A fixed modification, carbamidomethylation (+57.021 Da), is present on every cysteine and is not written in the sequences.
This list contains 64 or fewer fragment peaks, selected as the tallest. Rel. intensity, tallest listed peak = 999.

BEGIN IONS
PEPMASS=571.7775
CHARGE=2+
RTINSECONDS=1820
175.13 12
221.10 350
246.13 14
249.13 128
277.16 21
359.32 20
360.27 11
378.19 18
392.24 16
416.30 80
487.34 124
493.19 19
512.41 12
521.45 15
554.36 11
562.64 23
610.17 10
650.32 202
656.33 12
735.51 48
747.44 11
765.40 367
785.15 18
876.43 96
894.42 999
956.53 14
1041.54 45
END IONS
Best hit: TFEDYAGLAR, 99%
Elemental formula: C51H75N13O17
Calculated mass: 1141.5404 Da
Precursor error: +0.1 ppm
Bond coverage: 9 of 9
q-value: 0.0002
Observed mass: 1141.540 Da
Order taken from the database: none
What each peak is: 175.13 y1 | 246.13 y2 | 359.32 y3 | 416.30 y4 | 487.34 y5 | 650.32 y6 | 765.40 y7 | 894.42 y8 | 1041.54 y9 | 249.13 b2 | 378.19 b3 | 493.19 b4 | 656.33 b5 | 876.43 y8-H2O | 221.10 a2 | 562.64 p-H2O++

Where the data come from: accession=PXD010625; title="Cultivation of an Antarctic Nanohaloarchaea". Recorded for this sample: run type: fraction series; organism: Candidatus Nanohaloarchaeum antarcticus with Halorubrum lacusprofundi (enrichment co-culture); material: cells (whole cell protein extract); extract: SDS-PAGE gel slice, in-gel trypsin digest; fraction: gel slice below 52 kDa. Cleaved with trypsin. Acquired on Orbitrap Fusion Lumos. Fragment masses are of low resolution, good to about 0.5 m/z.